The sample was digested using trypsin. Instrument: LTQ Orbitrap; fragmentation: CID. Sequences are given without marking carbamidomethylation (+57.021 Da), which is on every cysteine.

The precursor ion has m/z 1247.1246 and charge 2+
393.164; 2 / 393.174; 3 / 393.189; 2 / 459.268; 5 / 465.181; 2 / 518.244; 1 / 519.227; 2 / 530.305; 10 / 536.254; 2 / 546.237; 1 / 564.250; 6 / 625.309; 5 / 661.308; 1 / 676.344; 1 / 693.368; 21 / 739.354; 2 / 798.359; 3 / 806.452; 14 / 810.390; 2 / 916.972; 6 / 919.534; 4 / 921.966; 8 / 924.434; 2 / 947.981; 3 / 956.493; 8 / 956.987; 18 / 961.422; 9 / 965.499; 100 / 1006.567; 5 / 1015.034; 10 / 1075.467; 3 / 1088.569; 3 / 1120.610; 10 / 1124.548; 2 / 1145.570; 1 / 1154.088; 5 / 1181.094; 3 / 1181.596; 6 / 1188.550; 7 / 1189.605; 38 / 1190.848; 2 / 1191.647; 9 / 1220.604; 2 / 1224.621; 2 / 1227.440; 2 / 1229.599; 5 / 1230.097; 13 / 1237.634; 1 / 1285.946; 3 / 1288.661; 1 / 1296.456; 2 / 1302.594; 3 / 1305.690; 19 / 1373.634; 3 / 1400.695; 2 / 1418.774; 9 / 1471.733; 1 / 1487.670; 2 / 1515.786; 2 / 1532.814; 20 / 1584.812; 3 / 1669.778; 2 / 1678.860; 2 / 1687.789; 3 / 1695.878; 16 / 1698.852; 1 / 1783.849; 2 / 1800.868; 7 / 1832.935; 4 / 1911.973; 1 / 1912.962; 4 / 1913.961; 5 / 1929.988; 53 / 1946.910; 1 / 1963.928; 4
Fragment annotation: 459.268 (y4), 465.181 (b4), 530.305 (y5), 536.254 (a5), 546.237 (b5-H2O), 564.250 (b5), 625.309 (internal PHYNL), 676.344 (y6-NH3), 693.368 (y6), 739.354 (internal PHYNLN), 798.359 (b7), 806.452 (y7), 916.972 (y16++), 919.534 (y8), 956.493 (y17-H2O++), 956.987 (y17-NH3++), 961.422 (b8), 965.499 (y17++), 1006.567 (y9), 1015.034 (y18++), 1075.467 (b9), 1088.569 (y19++), 1120.610 (y10), 1145.570 (y20-NH3++), 1154.088 (y20++), 1181.094 (y21-NH3++), 1181.596 (y21-NH3++ isotope), 1188.550 (b10), 1189.605 (y21++), 1191.647 (y11), 1288.661 (y12-NH3), 1302.594 (b11), 1305.690 (y12), 1373.634 (b12), 1418.774 (y13), 1487.670 (b13), 1515.786 (y14-NH3), 1532.814 (y14), 1669.778 (b15-H2O), 1678.860 (y15-NH3), 1687.789 (b15), 1695.878 (y15), 1783.849 (b16-NH3), 1800.868 (b16), 1832.935 (y16), 1911.973 (y17-H2O), 1912.962 (y17-NH3), 1913.961 (y17-NH3 isotope), 1929.988 (y17), 1946.910 (b17-NH3), 1963.928 (b17)
Best match: N[Deamidated]AMFVPHYNLNANSIIYALNGR
Posterior probability: 99%
Lower-ranked matches: -
Elemental formula: C112H169N31O32S | Explained intensity: 88%